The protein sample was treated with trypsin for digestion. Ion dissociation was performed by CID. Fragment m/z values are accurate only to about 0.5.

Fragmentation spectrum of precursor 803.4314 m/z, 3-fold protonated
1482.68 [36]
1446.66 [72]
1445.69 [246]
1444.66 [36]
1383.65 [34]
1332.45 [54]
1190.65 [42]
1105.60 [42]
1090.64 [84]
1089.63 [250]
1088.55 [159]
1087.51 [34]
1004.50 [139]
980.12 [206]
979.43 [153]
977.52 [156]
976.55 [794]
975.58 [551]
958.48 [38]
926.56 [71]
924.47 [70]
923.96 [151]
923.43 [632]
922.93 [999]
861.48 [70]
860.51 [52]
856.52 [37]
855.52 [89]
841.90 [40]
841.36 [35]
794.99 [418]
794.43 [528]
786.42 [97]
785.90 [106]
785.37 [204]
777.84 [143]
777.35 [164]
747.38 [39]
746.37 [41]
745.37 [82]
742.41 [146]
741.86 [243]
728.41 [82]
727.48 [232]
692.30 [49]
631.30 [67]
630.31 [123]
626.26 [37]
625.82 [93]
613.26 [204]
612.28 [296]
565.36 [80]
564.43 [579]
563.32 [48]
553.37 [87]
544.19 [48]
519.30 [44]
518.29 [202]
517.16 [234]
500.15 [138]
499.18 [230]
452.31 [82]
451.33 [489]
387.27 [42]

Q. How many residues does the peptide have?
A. Peptide length = 15 residues.

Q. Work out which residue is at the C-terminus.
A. Lysine, K.

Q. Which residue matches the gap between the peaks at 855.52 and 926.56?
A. gap=71.04; residue=alanine (A); residue mass=71.04

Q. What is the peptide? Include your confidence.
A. [+304.2071]-DQVEEVTYDVAQYIK[+304.2071] (confident)

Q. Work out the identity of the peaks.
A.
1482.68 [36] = b10
1446.66 [72] = none
1445.69 [246] = none
1444.66 [36] = none
1383.65 [34] = b9
1332.45 [54] = none
1190.65 [42] = none
1105.60 [42] = b7
1090.64 [84] = none
1089.63 [250] = none
1088.55 [159] = none
1087.51 [34] = b7-18
1004.50 [139] = b6
980.12 [206] = none
979.43 [153] = b14(2+)
977.52 [156] = none
976.55 [794] = a6
975.58 [551] = none
958.48 [38] = none
926.56 [71] = y5
924.47 [70] = none
923.96 [151] = none
923.43 [632] = none
922.93 [999] = b13(2+)
861.48 [70] = none
860.51 [52] = none
856.52 [37] = y4+i
855.52 [89] = y4
841.90 [40] = none
841.36 [35] = b12(2+)
794.99 [418] = none
794.43 [528] = none
786.42 [97] = none
785.90 [106] = none
785.37 [204] = none
777.84 [143] = none
777.35 [164] = b11(2+)
747.38 [39] = none
746.37 [41] = none
745.37 [82] = none
742.41 [146] = none
741.86 [243] = b10(2+)
728.41 [82] = y3+i
727.48 [232] = y3
692.30 [49] = b9(2+)
631.30 [67] = b3-17+i
630.31 [123] = b3-17
626.26 [37] = none
625.82 [93] = b8-18(2+)
613.26 [204] = none
612.28 [296] = none
565.36 [80] = y2+i
564.43 [579] = y2
563.32 [48] = none
553.37 [87] = b7(2+)
544.19 [48] = none
519.30 [44] = none
518.29 [202] = none
517.16 [234] = none
500.15 [138] = none
499.18 [230] = none
452.31 [82] = y1+i
451.33 [489] = y1
387.27 [42] = none

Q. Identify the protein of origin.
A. Ras association domain-containing protein 2 (RASSF2, P50749), residues 263 to 277.